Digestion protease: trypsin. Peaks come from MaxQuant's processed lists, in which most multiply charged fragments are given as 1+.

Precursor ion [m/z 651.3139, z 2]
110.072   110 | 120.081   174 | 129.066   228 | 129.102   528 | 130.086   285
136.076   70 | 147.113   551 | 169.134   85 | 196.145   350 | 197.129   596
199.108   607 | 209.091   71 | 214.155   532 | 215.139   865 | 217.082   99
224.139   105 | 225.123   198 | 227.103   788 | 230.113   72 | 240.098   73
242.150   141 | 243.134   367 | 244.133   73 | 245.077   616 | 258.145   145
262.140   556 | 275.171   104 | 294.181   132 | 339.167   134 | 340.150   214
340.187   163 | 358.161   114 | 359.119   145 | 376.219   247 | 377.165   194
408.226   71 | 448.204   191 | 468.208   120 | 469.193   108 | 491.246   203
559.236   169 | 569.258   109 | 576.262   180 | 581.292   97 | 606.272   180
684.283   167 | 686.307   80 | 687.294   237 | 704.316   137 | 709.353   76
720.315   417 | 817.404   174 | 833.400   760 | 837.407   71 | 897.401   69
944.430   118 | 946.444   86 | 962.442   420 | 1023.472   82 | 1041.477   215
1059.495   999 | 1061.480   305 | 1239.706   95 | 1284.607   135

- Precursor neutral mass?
  In daltons, 1300.613, from (m/z − 1.00728) × 2.

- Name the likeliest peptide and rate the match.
    IEPELNDDTQK | 0.99

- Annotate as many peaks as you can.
    1059.495 y9
  215.139 a2
  833.400 y7
  147.113 y1
  129.102 y1-H2O
  962.442 y8
  720.315 y6
  243.134 b2
  130.086 y1-NH3
  376.219 y3
  1041.477 y9-H2O
  491.246 y4
  225.123 b2-H2O
  606.272 y5
  684.283 internal-PELNDD
  340.187 b3
  258.145 y2-NH3
  944.430 y8-H2O
  569.258 internal-PELND
  275.171 y2

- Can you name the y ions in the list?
  y1, y2, y3, y4, y5, y6, y7, y8 and y9.